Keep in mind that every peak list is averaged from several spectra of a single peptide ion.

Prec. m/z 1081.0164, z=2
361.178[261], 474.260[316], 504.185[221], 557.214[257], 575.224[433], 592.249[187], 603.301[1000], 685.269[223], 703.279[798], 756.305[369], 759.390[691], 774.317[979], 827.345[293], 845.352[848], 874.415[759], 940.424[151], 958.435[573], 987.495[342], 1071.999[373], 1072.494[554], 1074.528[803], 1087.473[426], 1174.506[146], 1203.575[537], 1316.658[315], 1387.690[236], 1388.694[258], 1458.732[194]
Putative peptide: STAEDAQAALESLDGVELEGR
Estimated confidence: 0.99
PTMs: none | Chemical formula: C88H145N25O38 | Intensity explained: 99%
Matched peaks: 361.178 (y3), 474.260 (y4), 603.301 (y5), 759.390 (y7), 874.415 (y8), 987.495 (y9), 1074.528 (y10), 1203.575 (y11), 1316.658 (y12), 1387.690 (y13), 1458.732 (y14), 504.185 (b5), 575.224 (b6), 703.279 (b7), 774.317 (b8), 845.352 (b9), 958.435 (b10), 1087.473 (b11), 1174.506 (b12), 557.214 (b6-H2O), 685.269 (b7-H2O), 756.305 (b8-H2O), 827.345 (b9-H2O), 940.424 (b10-H2O), 1071.999 (precursor-H2O(2+)), 1072.494 (precursor-NH3(2+)), 1388.694 (y13 iso1)

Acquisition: Sampled organism(s): Zea mays. Fragmentation method: CID.